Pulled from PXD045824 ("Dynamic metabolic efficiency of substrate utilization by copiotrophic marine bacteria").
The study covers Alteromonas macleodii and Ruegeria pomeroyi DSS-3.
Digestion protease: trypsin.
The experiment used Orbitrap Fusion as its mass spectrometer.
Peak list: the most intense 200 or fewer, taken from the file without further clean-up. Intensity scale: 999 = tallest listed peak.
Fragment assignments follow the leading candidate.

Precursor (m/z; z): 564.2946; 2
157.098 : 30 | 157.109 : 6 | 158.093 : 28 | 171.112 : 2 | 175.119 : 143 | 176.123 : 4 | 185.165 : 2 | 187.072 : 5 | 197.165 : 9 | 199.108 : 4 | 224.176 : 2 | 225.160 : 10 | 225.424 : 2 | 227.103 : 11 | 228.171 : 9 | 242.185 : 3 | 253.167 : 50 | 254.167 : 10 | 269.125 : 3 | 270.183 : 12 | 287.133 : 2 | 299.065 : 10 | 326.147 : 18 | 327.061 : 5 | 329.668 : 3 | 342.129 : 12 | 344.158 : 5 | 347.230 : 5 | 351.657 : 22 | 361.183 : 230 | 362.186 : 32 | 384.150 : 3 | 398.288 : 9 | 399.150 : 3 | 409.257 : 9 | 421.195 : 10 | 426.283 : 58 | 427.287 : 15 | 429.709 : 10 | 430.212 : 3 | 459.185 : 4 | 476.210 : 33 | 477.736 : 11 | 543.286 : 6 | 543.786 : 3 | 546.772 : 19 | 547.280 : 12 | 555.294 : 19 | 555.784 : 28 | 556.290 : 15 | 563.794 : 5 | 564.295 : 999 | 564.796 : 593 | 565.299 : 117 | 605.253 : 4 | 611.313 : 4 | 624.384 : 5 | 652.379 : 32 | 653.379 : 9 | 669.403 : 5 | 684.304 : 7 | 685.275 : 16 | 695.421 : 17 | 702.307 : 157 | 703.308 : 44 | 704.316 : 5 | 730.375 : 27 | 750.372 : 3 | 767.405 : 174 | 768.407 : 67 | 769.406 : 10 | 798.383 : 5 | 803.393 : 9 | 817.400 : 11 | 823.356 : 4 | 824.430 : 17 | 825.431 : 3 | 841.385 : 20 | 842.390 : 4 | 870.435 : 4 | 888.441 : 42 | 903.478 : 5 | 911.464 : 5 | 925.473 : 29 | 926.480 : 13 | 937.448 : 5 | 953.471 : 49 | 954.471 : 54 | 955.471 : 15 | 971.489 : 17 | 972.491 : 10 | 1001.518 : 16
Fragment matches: y1 175.12 | y3 361.18 | y4 476.21 | y5 605.25 | y6 702.31 | y6(2+) 351.66 | y7(2+) 429.71 | y8 971.49 | b2 157.10 | b3 270.18 | b4 426.28 | b6 652.38 | b7 767.41 | b8 824.43 | b9 953.47 | y1-H2O 157.11 | y1-NH3 158.09 | y2-NH3 287.13 | y3-NH3 344.16 | y4-NH3 459.19 | y6-NH3 685.28 | y7-NH3 841.39 | y7-NH3(2+) 421.20 | y8-NH3 954.47 | y8-NH3(2+) 477.74 | b4-NH3 409.26 | b5-H2O(2+) 253.17 | b7-NH3 750.37 | a3 242.19 | a4 398.29 | a6 624.38 | a9 925.47 | p-H2O(2+) 555.29 | p-NH3(2+) 555.78 | p(2+) 564.30 | int. GE 187.07 | int. PE-CO 199.11 | int. PE 227.10 | int. PED 342.13 | int. PEDG 399.15 | y1+i 176.12 | y3+i 362.19 | b4+i 427.29 | y7(2+)+i 430.21 | p-NH3(2+)+i 556.29 | p(2+)+i 564.80 | p(2+)+2i 565.30 | b6+i 653.38 | y6+i 703.31 | y6+2i 704.32 | b7+i 768.41 | b7+2i 769.41 | b8+i 825.43 | y7-NH3+i 842.39 | a9+i 926.48 | y8-NH3+i 955.47 | y8+i 972.49
Sequences that fit:
- GVLRPEDGER, firm
Elemental formula: C46H78N16O17
Monoisotopic mass: 1126.5731 Da
Share of listed intensity explained: 92%
Bonds covered: 8 of 9
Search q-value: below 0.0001
From protein: FMN-dependent alpha-hydroxy acid dehydrogenase family protein (SPO1172, Q5LU86)
Residues: 255-264
Species: Ruegeria pomeroyi